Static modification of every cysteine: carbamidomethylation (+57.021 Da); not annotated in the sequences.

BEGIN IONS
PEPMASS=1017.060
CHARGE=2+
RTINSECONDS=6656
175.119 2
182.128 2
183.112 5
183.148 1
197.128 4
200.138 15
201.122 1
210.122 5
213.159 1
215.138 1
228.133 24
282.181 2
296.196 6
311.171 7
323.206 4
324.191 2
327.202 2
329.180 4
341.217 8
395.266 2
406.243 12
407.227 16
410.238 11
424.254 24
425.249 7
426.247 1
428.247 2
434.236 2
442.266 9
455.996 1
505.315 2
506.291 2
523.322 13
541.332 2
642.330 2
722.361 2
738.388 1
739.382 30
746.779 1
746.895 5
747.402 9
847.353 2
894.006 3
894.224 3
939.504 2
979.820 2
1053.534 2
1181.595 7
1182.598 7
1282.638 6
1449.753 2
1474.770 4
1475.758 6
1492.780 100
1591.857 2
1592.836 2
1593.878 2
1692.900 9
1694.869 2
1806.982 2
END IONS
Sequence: QVITVPLTGANSIPHATTGR [99%]
PTMs: none; Elemental formula: C88H149N27O28; Calculated monoisotopic mass: 2032.1065 Da; Intensity explained: 76%; Backbone bonds with an ion: 12 of 19; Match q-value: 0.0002; Order not fixed by the main ion series: Q1-V2, P6-L7, G9-A10, S12-I13, H15-A16, T17-G19
Matched peaks: y15 (1492.780), y7 (739.382), b2 (228.133), b4-H2O (424.254), a2 (200.138), b5-H2O (523.322), b4 (442.266), y15 2+ M+1 (747.402), y17 (1692.900), b3 (341.217), y12 M+1 (1182.598), y12 (1181.595), y15-NH3 (1475.758), y13 (1282.638), internal TV-H2O (183.112), y15 2+ (746.895), b2-H2O (210.122), internal VP (197.128), y15-H2O (1474.770), b3-H2O (323.206), y7-NH3 (722.361), y4 (434.236), y10 (1053.534), y16 (1591.857), b3-NH3 (324.191), y6 (642.330), b5 (541.332), y9 (939.504), y1 (175.119), y15-NH3 2+ (738.388), internal TV (201.122), internal VI (213.159), internal IT (215.138)

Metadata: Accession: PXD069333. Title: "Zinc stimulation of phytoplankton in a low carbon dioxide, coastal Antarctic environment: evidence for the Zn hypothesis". Shipboard incubation experiments with natural coastal Antarctic phytoplankton communities tested whether zinc, iron and vitamin B12 limit growth. Seawater was amended with iron, zinc, B12, combinations, or the iron chelator desferrioxamine B, and the biomass was analysed by metaproteomics to detect zinc and iron stress proteins. Sample details: organism: marine phytoplankton community (marine metagenome); material: seawater particulate biomass on GFF filter; setting: coastal Antarctic surface ocean, shipboard incubation. Digested with trypsin. The instrument in this experiment was Orbitrap Fusion.